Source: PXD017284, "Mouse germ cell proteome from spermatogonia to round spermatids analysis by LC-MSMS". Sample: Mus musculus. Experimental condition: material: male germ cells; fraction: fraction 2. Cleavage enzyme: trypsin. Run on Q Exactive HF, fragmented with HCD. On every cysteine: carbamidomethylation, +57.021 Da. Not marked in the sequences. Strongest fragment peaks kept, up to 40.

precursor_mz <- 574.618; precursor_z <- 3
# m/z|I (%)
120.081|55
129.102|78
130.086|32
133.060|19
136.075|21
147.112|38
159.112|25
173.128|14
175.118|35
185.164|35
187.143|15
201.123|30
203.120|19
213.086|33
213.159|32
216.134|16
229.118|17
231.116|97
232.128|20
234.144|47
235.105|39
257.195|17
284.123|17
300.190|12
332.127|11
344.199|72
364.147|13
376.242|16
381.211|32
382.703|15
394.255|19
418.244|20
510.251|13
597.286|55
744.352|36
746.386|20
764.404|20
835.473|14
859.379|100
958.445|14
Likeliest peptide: KKHPDASVN[Deamidated]FSEFSK (99%)
Modifications: deamidation on N9; Elemental formula: C77H116N20O25; Calculated mass: 1720.8420 Da; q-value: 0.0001; Measured neutral mass: 1720.832 Da
Matched peaks:
120.081: imm(F)
129.102: b2++
130.086: y1-NH3
147.112: y1
213.086: int PD
216.134: y2-H2O
234.144: y2
235.105: int FS
257.195: b2
284.123: int PDA
364.147: int FSE
376.242: b3-H2O
381.211: y3
382.703: b7++
394.255: b3
510.251: y4
597.286: y5
744.352: y6
746.386: b7-H2O
764.404: b7
859.379: y7
958.445: y8